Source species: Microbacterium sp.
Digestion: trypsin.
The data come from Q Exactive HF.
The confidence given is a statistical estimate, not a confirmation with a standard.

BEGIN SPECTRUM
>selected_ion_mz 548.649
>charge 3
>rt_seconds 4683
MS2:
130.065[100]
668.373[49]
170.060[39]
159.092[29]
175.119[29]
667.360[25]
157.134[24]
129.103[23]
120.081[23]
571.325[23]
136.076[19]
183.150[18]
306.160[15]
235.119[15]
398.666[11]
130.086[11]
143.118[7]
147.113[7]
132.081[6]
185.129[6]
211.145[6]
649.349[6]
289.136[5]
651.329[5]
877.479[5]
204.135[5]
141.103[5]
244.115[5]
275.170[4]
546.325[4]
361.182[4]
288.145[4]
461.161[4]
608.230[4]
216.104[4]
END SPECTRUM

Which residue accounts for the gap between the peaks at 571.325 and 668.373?
A difference of 97.048 is observed; it matches proline (P), residue mass 97.053.

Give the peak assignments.
175.119	y1 +R
361.182	y3 +AD
571.325	y5 +PI
668.373	y6 +P
235.119	b2 +HP
306.160	b3 +A
667.360	b6 +TFL
877.479	b8 +PL
288.145	b3-H2O
649.349	b6-H2O
120.081	imm. F

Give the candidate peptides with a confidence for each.
1) HPATFLPLVPPIADR, probability 99%

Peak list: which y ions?
y1, y3, y5 and y6.

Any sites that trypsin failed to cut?
Count: 0.

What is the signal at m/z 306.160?
The ion b3 gives the peak at m/z 306.160; it corresponds to the first 3 residues (HPA), charge 1+.